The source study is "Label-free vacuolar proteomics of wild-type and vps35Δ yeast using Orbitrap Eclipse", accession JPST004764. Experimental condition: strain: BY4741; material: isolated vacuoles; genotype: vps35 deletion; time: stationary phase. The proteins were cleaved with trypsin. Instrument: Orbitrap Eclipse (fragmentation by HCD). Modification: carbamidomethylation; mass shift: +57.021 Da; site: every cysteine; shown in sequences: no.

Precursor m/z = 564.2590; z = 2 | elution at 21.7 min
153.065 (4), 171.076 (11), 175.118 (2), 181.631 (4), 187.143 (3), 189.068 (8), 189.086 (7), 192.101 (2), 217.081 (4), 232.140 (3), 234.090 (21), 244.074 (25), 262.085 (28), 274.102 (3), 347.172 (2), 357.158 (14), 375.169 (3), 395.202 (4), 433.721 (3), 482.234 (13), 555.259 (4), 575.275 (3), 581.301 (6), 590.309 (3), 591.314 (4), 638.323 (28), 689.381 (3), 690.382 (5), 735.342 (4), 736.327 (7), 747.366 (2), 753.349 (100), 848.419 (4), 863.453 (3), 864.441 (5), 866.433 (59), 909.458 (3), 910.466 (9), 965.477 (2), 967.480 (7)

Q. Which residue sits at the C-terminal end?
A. Residue: arginine (R).

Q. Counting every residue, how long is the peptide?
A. It has 10 residues.

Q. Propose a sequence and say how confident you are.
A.
1. CTIN[Deamidated]GVSYGR: 99%

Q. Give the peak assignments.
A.
175.118,y1
232.140,y2
395.202,y3
482.234,y4
581.301,y5
638.323,y6
753.349,y7
866.433,y8
433.721,y8^2
967.480,y9
262.085,b2
375.169,b3
735.342,y7-18
736.327,y7-17
848.419,y8-18
244.074,b2-18
357.158,b3-18
234.090,a2
347.172,a3
555.259,parent-18^2

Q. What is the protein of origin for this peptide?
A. Phospholipid-transporting ATPase DNF2 (DNF2, Q12675), residues 727 to 736; it is shared, with other genes numbering 1.